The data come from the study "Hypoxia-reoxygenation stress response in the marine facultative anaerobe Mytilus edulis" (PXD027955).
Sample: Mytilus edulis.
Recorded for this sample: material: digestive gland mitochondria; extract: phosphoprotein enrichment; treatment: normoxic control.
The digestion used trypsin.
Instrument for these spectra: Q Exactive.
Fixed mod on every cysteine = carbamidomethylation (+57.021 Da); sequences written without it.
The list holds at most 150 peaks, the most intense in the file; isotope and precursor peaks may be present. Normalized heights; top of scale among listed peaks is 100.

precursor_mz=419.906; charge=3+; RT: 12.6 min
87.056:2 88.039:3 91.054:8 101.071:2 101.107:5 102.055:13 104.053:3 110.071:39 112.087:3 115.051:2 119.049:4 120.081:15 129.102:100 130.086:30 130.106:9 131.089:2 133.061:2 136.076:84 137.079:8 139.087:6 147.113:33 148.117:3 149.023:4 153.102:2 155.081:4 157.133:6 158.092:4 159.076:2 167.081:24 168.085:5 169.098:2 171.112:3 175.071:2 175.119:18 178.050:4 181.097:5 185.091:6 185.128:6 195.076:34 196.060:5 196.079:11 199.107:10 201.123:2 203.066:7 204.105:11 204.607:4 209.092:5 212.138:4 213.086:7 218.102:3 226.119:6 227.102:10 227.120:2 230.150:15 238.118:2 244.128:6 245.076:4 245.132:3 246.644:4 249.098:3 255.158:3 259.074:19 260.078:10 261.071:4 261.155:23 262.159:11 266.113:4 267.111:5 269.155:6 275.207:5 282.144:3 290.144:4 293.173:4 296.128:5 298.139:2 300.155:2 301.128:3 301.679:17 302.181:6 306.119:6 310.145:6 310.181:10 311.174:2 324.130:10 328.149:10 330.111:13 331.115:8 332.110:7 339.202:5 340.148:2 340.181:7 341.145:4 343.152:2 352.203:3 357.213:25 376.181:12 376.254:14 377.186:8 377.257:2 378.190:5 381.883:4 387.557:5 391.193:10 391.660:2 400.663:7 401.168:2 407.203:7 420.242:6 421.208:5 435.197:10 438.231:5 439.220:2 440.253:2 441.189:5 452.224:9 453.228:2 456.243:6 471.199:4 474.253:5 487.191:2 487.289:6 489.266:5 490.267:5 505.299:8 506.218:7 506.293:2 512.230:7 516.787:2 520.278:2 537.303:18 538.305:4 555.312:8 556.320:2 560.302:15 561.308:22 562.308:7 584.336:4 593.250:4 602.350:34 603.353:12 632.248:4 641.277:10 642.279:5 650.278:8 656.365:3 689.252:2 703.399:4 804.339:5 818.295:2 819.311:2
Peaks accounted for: 129.102 = y1-H2O, 602.350 = y5, 147.113 = y1, 130.086 = y1-NH3, 357.213 = b3, 537.303 = b5-H2O, 301.679 = y5++, 376.254 = y3, 102.055 = immonium E, 603.353 = y5 M+1, 328.149 = internal-TPE, 130.106 = y1-H2O M+1, 505.299 = y4, 555.312 = b5, 487.289 = y4-H2O, 269.155 = b5-H2O++, 302.181 = y5++ M+1, 456.243 = internal-PETK, 275.207 = y2, 101.107 = a1, 339.202 = b3-H2O, 584.336 = y5-H2O, 538.305 = b5-H2O M+1, 703.399 = y6, 88.039 = immonium D, 282.144 = internal-PTT-H2O, 148.117 = y1 M+1, 352.203 = y6++, 656.365 = b6, 556.320 = b5 M+1, 300.155 = internal-PTT, 131.089 = y1-NH3 M+1, 377.257 = y3 M+1
Proposed sequence: KLDPTTPETKK
Probability correct: 95%
Other possibilities: KDLPTTPETKK (confidence 5%)
PTMs: none; Molecular formula: C55H96N14O19; Share of listed intensity explained: 32%; Protein: Elongation factor 1-gamma (MEDL_43328, A0A8S3TL22); Location: 374-384; Organism: Mytilus edulis; Residues the ladder does not order: K1-D3, P4-T5